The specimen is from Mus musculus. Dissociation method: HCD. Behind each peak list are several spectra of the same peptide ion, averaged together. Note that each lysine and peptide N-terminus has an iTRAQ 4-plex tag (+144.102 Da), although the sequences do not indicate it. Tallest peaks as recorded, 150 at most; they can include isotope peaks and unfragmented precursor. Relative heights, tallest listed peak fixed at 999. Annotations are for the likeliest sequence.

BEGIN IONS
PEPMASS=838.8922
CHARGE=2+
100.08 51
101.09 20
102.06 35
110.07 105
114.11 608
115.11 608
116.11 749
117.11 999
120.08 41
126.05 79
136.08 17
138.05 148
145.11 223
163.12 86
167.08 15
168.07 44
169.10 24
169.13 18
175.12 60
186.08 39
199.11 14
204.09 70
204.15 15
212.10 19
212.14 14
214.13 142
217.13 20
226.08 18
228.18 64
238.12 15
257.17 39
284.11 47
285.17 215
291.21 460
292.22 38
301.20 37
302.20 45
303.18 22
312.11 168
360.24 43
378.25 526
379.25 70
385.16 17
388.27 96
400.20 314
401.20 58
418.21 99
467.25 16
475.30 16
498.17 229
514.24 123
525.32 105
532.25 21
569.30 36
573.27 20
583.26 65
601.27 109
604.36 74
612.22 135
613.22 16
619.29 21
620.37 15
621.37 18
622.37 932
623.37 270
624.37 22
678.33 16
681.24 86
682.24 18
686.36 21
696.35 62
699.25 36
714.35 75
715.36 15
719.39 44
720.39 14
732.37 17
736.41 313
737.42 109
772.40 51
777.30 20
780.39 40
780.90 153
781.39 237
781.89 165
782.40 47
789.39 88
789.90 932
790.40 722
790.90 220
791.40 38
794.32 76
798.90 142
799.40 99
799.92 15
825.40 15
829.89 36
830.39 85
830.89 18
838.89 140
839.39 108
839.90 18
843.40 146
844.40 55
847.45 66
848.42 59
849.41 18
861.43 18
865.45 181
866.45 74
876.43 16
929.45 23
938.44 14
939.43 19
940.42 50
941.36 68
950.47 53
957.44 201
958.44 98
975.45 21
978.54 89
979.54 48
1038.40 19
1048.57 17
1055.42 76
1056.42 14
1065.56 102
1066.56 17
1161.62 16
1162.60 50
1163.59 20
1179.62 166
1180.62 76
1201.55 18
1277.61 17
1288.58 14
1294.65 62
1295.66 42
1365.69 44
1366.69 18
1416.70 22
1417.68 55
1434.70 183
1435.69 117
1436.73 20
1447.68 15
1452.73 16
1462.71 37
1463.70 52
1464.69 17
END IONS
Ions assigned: y1 +K (291.21) | y2 +S (378.25) | y3 +F (525.32) | y4 +P (622.37) | y5 +N (736.41) | y6 +E (865.45) | y7 +L (978.54) | y8 +S (1065.56) | y9 +N (1179.62) | y10 +D (1294.65) | y11 +A (1365.69) | b1 +S[Phospho] (312.11) | b3 +AD (498.17) | b4 +N (612.22) | b5 +S (699.25) | b7 +LE (941.36) | b8 +N (1055.42) | y2-H2O (360.24) | y4-H2O (604.36) | y5-NH3 (719.39) | y6-H2O (847.45) | y6-NH3 (848.42) | y9-H2O (1161.62) | y9-NH3 (1162.60) | y10-NH3 (1277.61) | b2-H3PO4 (285.17) | b3-H3PO4 (400.20) | b4-H3PO4 (514.24) | b5-H3PO4 (601.27) | b5-H2O (681.24) | b6-H3PO4 (714.35) | b6-H2O (794.32) | b7-H3PO4 (843.40) | b8-H3PO4 (957.44) | b8-NH3 (1038.40) | b10-H3PO4 (1201.55) | b11-H3PO4 (1288.58) | a1 (284.11) | parent-H3PO4++ (789.90) | parent-H2O++ (829.89) | parent-NH3++ (830.39) | parent++ (838.89) | internal NP (212.10) | imm E (102.06) | imm F (120.08) | whole tag (145.11) | reporter ion (114.11) | reporter ion (115.11) | reporter ion (116.11) | reporter ion (117.11) | y1 iso1 (292.22) | y2 iso1 (379.25) | b3-H3PO4 iso1 (401.20) | b4 iso1 (613.22) | y4 iso1 (623.37) | y4 iso2 (624.37) | b5-H2O iso1 (682.24) | b6-H3PO4 iso1 (715.36) | y5-NH3 iso1 (720.39) | y5 iso1 (737.42) | parent-H3PO4++ iso1 (790.40) | parent-H3PO4++ iso2 (790.90) | parent-H3PO4++ iso3 (791.40) | parent-NH3++ iso1 (830.89) | parent++ iso1 (839.39) | parent++ iso2 (839.90) | b7-H3PO4 iso1 (844.40) | y6-NH3 iso1 (849.41) | y6 iso1 (866.45) | b8-H3PO4 iso1 (958.44) | y7 iso1 (979.54) | b8 iso1 (1056.42) | y8 iso1 (1066.56) | y9-NH3 iso1 (1163.59) | y9 iso1 (1180.62) | y10 iso1 (1295.66) | y11 iso1 (1366.69)
Top candidate: S[Phospho]ADNSLENPFSK (99%)
Modified residues: phosphorylation on S1
Formula: C63[13C]6H110N17[15N]2O27P
Stretches of unproven order: none